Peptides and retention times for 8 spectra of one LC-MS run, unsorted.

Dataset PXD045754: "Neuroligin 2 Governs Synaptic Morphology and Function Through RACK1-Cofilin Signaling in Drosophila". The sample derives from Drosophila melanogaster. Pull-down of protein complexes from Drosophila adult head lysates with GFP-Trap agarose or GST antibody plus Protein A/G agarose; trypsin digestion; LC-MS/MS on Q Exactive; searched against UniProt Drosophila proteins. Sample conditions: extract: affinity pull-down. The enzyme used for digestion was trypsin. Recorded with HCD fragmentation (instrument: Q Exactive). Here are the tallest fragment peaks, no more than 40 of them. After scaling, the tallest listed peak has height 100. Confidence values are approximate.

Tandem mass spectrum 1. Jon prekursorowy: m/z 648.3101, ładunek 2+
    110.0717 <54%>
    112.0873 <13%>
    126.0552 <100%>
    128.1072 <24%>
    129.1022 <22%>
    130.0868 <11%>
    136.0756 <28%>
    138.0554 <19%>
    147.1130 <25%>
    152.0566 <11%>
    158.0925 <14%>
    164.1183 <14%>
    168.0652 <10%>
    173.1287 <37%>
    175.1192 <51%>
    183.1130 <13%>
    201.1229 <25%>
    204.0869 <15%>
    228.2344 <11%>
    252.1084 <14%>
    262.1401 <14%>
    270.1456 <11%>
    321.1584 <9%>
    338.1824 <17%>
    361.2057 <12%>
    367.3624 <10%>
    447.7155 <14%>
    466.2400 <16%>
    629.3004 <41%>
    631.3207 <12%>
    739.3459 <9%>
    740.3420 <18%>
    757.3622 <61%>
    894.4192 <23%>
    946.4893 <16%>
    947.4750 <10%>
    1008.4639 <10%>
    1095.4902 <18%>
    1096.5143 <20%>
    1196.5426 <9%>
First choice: VTSNHQYQYR (very strong)
Peaks accounted for:
    110.0717 <54%> immonium H
    112.0873 <13%> immonium R-NH3
    126.0552 <100%> ?
    128.1072 <24%> ?
    129.1022 <22%> ?
    130.0868 <11%> ?
    136.0756 <28%> immonium Y
    138.0554 <19%> ?
    147.1130 <25%> ?
    152.0566 <11%> ?
    158.0925 <14%> y1-NH3
    164.1183 <14%> ?
    168.0652 <10%> ?
    173.1287 <37%> a2
    175.1192 <51%> y1
    183.1130 <13%> b2-H2O
    201.1229 <25%> b2
    204.0869 <15%> ?
    228.2344 <11%> ?
    252.1084 <14%> int. NH
    262.1401 <14%> ?
    270.1456 <11%> b3-H2O
    321.1584 <9%> y2-NH3
    338.1824 <17%> y2
    361.2057 <12%> ?
    367.3624 <10%> ?
    447.7155 <14%> y6^2
    466.2400 <16%> y3
    629.3004 <41%> y4
    631.3207 <12%> ?
    739.3459 <9%> ?
    740.3420 <18%> y5-NH3
    757.3622 <61%> y5
    894.4192 <23%> y6
    946.4893 <16%> ?
    947.4750 <10%> ?
    1008.4639 <10%> y7
    1095.4902 <18%> y8
    1096.5143 <20%> ?
    1196.5426 <9%> y9
Retention time: 17.0 min

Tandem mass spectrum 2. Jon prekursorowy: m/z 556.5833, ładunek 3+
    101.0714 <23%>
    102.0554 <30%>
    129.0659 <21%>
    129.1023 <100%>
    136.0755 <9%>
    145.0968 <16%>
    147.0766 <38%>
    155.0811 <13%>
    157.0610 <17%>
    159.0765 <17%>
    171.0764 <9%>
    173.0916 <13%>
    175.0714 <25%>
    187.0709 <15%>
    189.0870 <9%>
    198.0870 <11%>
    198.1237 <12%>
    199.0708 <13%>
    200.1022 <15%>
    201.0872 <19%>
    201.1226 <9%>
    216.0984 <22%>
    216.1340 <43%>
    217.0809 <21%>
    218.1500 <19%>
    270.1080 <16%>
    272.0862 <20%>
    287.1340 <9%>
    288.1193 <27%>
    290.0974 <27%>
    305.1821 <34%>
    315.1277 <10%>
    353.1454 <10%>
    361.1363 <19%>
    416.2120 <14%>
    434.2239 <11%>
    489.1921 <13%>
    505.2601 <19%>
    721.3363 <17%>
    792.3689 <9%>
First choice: SSDAQSQATASEAESKA (very strong)
Peaks accounted for:
    101.0714 <23%> immonium Q
    102.0554 <30%> immonium E
    129.0659 <21%> ?
    129.1023 <100%> ?
    136.0755 <9%> ?
    145.0968 <16%> ?
    147.0766 <38%> a2
    155.0811 <13%> ?
    157.0610 <17%> b2-H2O
    159.0765 <17%> ?
    171.0764 <9%> ?
    173.0916 <13%> ?
    175.0714 <25%> b2
    187.0709 <15%> ?
    189.0870 <9%> ?
    198.0870 <11%> ?
    198.1237 <12%> ?
    199.0708 <13%> ?
    200.1022 <15%> ?
    201.0872 <19%> ?
    201.1226 <9%> y2-NH3
    216.0984 <22%> ?
    216.1340 <43%> ?
    217.0809 <21%> ?
    218.1500 <19%> y2
    270.1080 <16%> int. ASE-H2O
    272.0862 <20%> b3-H2O
    287.1340 <9%> int. AQS
    288.1193 <27%> int. ASE
    290.0974 <27%> b3
    305.1821 <34%> y3
    315.1277 <10%> int. DAQ
    353.1454 <10%> ?
    361.1363 <19%> b4
    416.2120 <14%> y4-H2O
    434.2239 <11%> y4
    489.1921 <13%> b5
    505.2601 <19%> y5
    721.3363 <17%> y7
    792.3689 <9%> y8
Retention time: 18.5 min

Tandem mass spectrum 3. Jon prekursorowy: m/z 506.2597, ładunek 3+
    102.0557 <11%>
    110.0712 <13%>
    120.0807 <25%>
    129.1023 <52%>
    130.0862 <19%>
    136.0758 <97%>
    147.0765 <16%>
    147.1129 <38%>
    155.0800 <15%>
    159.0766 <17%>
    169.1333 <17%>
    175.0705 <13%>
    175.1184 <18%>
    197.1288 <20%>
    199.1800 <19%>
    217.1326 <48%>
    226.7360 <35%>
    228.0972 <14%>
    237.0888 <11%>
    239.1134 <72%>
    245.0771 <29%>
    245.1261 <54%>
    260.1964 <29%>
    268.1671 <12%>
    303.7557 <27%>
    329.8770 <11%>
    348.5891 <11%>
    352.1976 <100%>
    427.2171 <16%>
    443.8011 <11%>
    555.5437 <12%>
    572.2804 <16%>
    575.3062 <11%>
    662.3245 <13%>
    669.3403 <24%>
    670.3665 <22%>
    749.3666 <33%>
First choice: THLPGYVSSADELK (very strong)
Peaks accounted for:
    102.0557 <11%> immonium E
    110.0712 <13%> immonium H
    120.0807 <25%> ?
    129.1023 <52%> y1-H2O
    130.0862 <19%> y1-NH3
    136.0758 <97%> immonium Y
    147.0765 <16%> int. SS-CO
    147.1129 <38%> y1
    155.0800 <15%> int. PG
    159.0766 <17%> int. SA
    169.1333 <17%> ?
    175.0705 <13%> int. SS
    175.1184 <18%> ?
    197.1288 <20%> ?
    199.1800 <19%> ?
    217.1326 <48%> ?
    226.7360 <35%> ?
    228.0972 <14%> ?
    237.0888 <11%> ?
    239.1134 <72%> b2
    245.0771 <29%> int. DE
    245.1261 <54%> ?
    260.1964 <29%> y2
    268.1671 <12%> int. LPG
    303.7557 <27%> ?
    329.8770 <11%> ?
    348.5891 <11%> ?
    352.1976 <100%> b3
    427.2171 <16%> ?
    443.8011 <11%> ?
    555.5437 <12%> ?
    572.2804 <16%> ?
    575.3062 <11%> y5
    662.3245 <13%> ?
    669.3403 <24%> b6
    670.3665 <22%> ?
    749.3666 <33%> y7
Retention time: 39.9 min

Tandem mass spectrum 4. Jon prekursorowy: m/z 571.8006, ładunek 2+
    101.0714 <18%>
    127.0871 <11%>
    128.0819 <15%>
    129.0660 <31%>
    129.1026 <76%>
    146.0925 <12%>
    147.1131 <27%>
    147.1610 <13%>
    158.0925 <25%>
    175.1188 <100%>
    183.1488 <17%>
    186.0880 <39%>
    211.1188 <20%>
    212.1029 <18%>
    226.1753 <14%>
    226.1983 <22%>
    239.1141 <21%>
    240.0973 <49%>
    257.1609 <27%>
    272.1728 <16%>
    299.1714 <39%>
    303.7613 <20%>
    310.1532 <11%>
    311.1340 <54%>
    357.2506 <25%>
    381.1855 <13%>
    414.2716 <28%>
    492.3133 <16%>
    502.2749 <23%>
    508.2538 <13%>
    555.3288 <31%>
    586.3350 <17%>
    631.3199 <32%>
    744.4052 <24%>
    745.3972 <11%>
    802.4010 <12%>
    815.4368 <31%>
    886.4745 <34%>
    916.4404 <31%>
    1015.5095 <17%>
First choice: QQAAIEQAQR (very strong)
Peaks accounted for:
    101.0714 <18%> a1
    127.0871 <11%> ?
    128.0819 <15%> ?
    129.0660 <31%> ?
    129.1026 <76%> ?
    146.0925 <12%> ?
    147.1131 <27%> ?
    147.1610 <13%> ?
    158.0925 <25%> y1-NH3
    175.1188 <100%> y1
    183.1488 <17%> ?
    186.0880 <39%> ?
    211.1188 <20%> ?
    212.1029 <18%> ?
    226.1753 <14%> ?
    226.1983 <22%> ?
    239.1141 <21%> b2-H2O
    240.0973 <49%> b2-NH3
    257.1609 <27%> ?
    272.1728 <16%> ?
    299.1714 <39%> ?
    303.7613 <20%> ?
    310.1532 <11%> b3-H2O
    311.1340 <54%> b3-NH3
    357.2506 <25%> ?
    381.1855 <13%> b4-H2O
    414.2716 <28%> ?
    492.3133 <16%> ?
    502.2749 <23%> y4
    508.2538 <13%> ?
    555.3288 <31%> ?
    586.3350 <17%> ?
    631.3199 <32%> y5
    744.4052 <24%> y6
    745.3972 <11%> ?
    802.4010 <12%> ?
    815.4368 <31%> y7
    886.4745 <34%> y8
    916.4404 <31%> ?
    1015.5095 <17%> ?
Retention time: 15.4 min

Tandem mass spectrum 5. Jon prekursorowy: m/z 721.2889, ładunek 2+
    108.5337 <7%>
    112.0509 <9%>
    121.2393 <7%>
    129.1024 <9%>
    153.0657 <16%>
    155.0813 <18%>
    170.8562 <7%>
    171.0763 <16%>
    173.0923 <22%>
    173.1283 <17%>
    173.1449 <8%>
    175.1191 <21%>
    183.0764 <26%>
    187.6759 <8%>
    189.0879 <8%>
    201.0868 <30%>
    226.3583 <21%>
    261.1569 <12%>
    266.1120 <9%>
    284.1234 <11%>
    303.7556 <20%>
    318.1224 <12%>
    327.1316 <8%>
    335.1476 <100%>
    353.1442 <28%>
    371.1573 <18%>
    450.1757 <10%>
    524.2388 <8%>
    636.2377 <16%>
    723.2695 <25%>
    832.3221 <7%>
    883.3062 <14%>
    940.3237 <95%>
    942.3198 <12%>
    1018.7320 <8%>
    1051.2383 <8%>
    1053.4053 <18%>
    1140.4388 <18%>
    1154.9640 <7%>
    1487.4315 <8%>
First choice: EATSIGC[Carbamidomethyl]SGEDC[Carbamidomethyl]R (very strong)
Peaks accounted for:
    108.5337 <7%> ?
    112.0509 <9%> ?
    121.2393 <7%> ?
    129.1024 <9%> ?
    153.0657 <16%> ?
    155.0813 <18%> ?
    170.8562 <7%> ?
    171.0763 <16%> int. TS-H2O
    173.0923 <22%> a2
    173.1283 <17%> ?
    173.1449 <8%> ?
    175.1191 <21%> y1
    183.0764 <26%> b2-H2O
    187.6759 <8%> ?
    189.0879 <8%> int. TS
    201.0868 <30%> b2
    226.3583 <21%> ?
    261.1569 <12%> ?
    266.1120 <9%> ?
    284.1234 <11%> b3-H2O
    303.7556 <20%> ?
    318.1224 <12%> y2-NH3
    327.1316 <8%> ?
    335.1476 <100%> y2
    353.1442 <28%> ?
    371.1573 <18%> b4-H2O
    450.1757 <10%> y3
    524.2388 <8%> ?
    636.2377 <16%> y5
    723.2695 <25%> y6
    832.3221 <7%> ?
    883.3062 <14%> y7
    940.3237 <95%> y8
    942.3198 <12%> ?
    1018.7320 <8%> ?
    1051.2383 <8%> ?
    1053.4053 <18%> y9
    1140.4388 <18%> y10
    1154.9640 <7%> ?
    1487.4315 <8%> ?
Retention time: 17.9 min

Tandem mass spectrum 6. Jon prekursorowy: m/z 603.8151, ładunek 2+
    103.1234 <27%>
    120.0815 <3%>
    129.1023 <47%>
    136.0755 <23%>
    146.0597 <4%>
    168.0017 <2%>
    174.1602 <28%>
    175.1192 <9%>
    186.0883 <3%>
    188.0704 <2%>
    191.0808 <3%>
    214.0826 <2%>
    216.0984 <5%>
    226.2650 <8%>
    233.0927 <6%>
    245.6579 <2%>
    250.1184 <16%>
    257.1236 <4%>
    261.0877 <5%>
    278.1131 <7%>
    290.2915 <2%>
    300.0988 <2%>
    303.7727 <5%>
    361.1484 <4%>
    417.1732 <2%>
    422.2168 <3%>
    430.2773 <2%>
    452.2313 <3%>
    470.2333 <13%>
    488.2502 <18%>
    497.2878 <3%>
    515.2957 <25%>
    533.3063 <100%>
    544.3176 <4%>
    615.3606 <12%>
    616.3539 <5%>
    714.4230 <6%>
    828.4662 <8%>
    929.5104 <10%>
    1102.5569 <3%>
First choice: NYTNVANALAR (very strong)
Peaks accounted for:
    103.1234 <27%> ?
    120.0815 <3%> ?
    129.1023 <47%> ?
    136.0755 <23%> immonium Y
    146.0597 <4%> ?
    168.0017 <2%> ?
    174.1602 <28%> ?
    175.1192 <9%> y1
    186.0883 <3%> ?
    188.0704 <2%> ?
    191.0808 <3%> ?
    214.0826 <2%> ?
    216.0984 <5%> ?
    226.2650 <8%> ?
    233.0927 <6%> ?
    245.6579 <2%> ?
    250.1184 <16%> a2
    257.1236 <4%> int. ANA
    261.0877 <5%> b2-NH3
    278.1131 <7%> b2
    290.2915 <2%> ?
    300.0988 <2%> ?
    303.7727 <5%> ?
    361.1484 <4%> b3-H2O
    417.1732 <2%> ?
    422.2168 <3%> ?
    430.2773 <2%> y4
    452.2313 <3%> ?
    470.2333 <13%> ?
    488.2502 <18%> ?
    497.2878 <3%> ?
    515.2957 <25%> ?
    533.3063 <100%> ?
    544.3176 <4%> y5
    615.3606 <12%> y6
    616.3539 <5%> ?
    714.4230 <6%> y7
    828.4662 <8%> y8
    929.5104 <10%> y9
    1102.5569 <3%> ?
Retention time: 39.1 min

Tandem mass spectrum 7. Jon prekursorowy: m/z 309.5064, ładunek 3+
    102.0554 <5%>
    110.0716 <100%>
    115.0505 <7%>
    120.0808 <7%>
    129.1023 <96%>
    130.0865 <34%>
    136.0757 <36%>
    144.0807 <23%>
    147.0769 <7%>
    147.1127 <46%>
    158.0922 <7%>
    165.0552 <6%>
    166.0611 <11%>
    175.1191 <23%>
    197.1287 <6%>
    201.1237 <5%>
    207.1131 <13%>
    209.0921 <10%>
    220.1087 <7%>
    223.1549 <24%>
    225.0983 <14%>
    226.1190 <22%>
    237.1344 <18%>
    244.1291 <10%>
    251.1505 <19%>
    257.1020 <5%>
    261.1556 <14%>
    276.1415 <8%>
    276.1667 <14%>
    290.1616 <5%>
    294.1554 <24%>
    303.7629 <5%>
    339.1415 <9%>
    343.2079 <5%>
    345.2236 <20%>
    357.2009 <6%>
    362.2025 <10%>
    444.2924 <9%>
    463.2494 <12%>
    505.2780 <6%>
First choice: GGVHITTNK (very strong)
Peaks accounted for:
    102.0554 <5%> ?
    110.0716 <100%> immonium H
    115.0505 <7%> b2
    120.0808 <7%> ?
    129.1023 <96%> y1-H2O
    130.0865 <34%> y1-NH3
    136.0757 <36%> ?
    144.0807 <23%> ?
    147.0769 <7%> ?
    147.1127 <46%> y1
    158.0922 <7%> ?
    165.0552 <6%> ?
    166.0611 <11%> ?
    175.1191 <23%> ?
    197.1287 <6%> ?
    201.1237 <5%> ?
    207.1131 <13%> ?
    209.0921 <10%> ?
    220.1087 <7%> ?
    223.1549 <24%> ?
    225.0983 <14%> ?
    226.1190 <22%> ?
    237.1344 <18%> ?
    244.1291 <10%> y2-NH3
    251.1505 <19%> ?
    257.1020 <5%> ?
    261.1556 <14%> y2
    276.1415 <8%> ?
    276.1667 <14%> ?
    290.1616 <5%> ?
    294.1554 <24%> int. GVH
    303.7629 <5%> ?
    339.1415 <9%> ?
    343.2079 <5%> ?
    345.2236 <20%> ?
    357.2009 <6%> y6^2
    362.2025 <10%> y3
    444.2924 <9%> ?
    463.2494 <12%> y4
    505.2780 <6%> ?
Retention time: 16.8 min

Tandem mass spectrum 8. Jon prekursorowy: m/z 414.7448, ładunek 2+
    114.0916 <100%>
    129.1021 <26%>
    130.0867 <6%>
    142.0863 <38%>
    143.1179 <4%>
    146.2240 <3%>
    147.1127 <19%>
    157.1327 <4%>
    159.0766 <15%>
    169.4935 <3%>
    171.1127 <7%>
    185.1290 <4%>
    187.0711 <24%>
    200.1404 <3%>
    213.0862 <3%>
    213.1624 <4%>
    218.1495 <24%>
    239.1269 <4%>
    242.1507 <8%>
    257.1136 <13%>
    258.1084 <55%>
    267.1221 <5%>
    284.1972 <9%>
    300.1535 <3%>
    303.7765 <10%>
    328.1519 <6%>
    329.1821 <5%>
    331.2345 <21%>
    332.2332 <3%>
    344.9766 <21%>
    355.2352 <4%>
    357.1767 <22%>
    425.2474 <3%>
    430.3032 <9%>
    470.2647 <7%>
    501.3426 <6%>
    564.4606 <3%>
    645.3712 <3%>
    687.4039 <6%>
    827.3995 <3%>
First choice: [Acetyl]-VDAAVLAK (very strong)
Peaks accounted for:
    114.0916 <100%> a1
    129.1021 <26%> y1-H2O
    130.0867 <6%> y1-NH3
    142.0863 <38%> b1
    143.1179 <4%> int. AV-CO
    146.2240 <3%> ?
    147.1127 <19%> y1
    157.1327 <4%> int. LA-CO
    159.0766 <15%> int. DA-CO
    169.4935 <3%> ?
    171.1127 <7%> int. AV
    185.1290 <4%> int. LA
    187.0711 <24%> int. DA
    200.1404 <3%> y2-H2O
    213.0862 <3%> ?
    213.1624 <4%> ?
    218.1495 <24%> y2
    239.1269 <4%> ?
    242.1507 <8%> int. AAV
    257.1136 <13%> b2
    258.1084 <55%> int. DAA
    267.1221 <5%> ?
    284.1972 <9%> int. AVL
    300.1535 <3%> a3
    303.7765 <10%> ?
    328.1519 <6%> b3
    329.1821 <5%> ?
    331.2345 <21%> y3
    332.2332 <3%> ?
    344.9766 <21%> ?
    355.2352 <4%> int. AAVL
    357.1767 <22%> int. DAAV
    425.2474 <3%> ?
    430.3032 <9%> y4
    470.2647 <7%> ?
    501.3426 <6%> y5
    564.4606 <3%> ?
    645.3712 <3%> ?
    687.4039 <6%> y7
    827.3995 <3%> ?
Retention time: 44.3 min